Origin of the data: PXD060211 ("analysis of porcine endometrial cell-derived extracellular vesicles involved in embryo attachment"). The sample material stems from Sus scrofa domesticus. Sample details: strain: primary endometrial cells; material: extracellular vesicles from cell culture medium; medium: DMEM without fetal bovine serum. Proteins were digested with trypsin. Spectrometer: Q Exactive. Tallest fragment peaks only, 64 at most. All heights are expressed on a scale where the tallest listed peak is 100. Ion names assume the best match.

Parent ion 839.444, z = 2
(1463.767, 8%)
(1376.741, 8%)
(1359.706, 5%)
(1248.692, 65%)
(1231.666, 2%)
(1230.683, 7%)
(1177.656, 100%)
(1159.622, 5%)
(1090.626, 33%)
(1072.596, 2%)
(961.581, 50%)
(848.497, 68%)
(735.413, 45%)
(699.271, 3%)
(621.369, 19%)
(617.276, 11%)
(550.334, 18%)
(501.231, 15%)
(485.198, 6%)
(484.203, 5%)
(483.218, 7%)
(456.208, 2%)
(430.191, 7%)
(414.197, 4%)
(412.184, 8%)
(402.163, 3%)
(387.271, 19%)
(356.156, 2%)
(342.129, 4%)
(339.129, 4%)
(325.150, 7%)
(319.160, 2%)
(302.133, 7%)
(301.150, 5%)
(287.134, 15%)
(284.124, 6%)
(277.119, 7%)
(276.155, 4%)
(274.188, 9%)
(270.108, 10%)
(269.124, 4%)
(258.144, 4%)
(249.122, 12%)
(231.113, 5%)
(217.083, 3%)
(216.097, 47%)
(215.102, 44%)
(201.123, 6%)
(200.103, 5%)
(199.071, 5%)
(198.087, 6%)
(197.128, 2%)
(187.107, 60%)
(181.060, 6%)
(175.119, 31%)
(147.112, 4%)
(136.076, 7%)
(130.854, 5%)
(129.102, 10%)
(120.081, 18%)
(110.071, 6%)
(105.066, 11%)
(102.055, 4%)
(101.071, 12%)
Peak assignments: y1 at 175.119, y2 at 274.188, y3 at 387.271, y4 at 550.334, y5 at 621.369, y6 at 735.413, y7 at 848.497, y8 at 961.581, y9 at 1090.626, y10 at 1177.656, y11 at 1248.692, y12 at 1376.741, b2 at 215.102, b3 at 302.133, b4 at 430.191, b5 at 501.231, y11-H2O at 1230.683, y11-NH3 at 1231.666, b3-H2O at 284.124, b4-H2O at 412.184, b5-H2O at 483.218, b5-NH3 at 484.203, a2 at 187.107, internal SQ-H2O at 198.087, internal SE-H2O at 199.071, internal QA at 200.103, internal SQ at 216.097, internal SE at 217.083, internal SQA-H2O at 269.124, internal SQA at 287.134, imm. Q at 101.071, imm. E at 102.055, imm. Y at 136.076
Candidates, best first:
1. DVSQASEILNAYLVR (confidence 99%)
PTMs: none; Cleavages seen: 13 of 14; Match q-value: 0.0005; Precursor neutral mass: 1676.873 Da; Order not fixed by the main ion series: D1-V2